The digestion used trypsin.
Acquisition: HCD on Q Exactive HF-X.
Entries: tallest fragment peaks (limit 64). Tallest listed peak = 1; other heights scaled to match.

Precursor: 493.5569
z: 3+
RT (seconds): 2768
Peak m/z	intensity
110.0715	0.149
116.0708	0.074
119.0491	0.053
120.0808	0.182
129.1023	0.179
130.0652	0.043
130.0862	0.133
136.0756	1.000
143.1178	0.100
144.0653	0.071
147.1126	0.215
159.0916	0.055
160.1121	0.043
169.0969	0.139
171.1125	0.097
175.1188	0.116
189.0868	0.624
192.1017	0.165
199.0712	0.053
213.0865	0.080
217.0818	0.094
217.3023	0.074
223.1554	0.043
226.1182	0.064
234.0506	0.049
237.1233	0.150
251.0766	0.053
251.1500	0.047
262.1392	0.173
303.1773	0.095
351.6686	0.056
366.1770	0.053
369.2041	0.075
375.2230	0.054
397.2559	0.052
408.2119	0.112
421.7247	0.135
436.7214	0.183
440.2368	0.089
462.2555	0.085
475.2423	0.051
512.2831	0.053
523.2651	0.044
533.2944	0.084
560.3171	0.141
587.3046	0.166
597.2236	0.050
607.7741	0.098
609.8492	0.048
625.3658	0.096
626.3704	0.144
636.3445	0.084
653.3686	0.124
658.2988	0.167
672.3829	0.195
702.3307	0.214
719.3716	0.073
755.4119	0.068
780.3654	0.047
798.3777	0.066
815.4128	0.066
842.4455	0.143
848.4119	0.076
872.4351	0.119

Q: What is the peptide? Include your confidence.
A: {"YTNDHEWASLDK": "firm"}

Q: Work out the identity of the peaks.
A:
y1: 147.1126
y2: 262.1392
y3: 375.2230
y4: 462.2555
y5: 533.2944
y6: 719.3716
y7: 848.4119
y10^2: 607.7741
y11^2: 658.2988
y1-H2O: 129.1023
y1-NH3: 130.0862
a2: 237.1233
imm(H): 110.0715
imm(Y): 136.0756
imm(W): 159.0916

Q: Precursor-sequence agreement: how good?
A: The computed m/z is 493.5564; the error is therefore +1.0 ppm.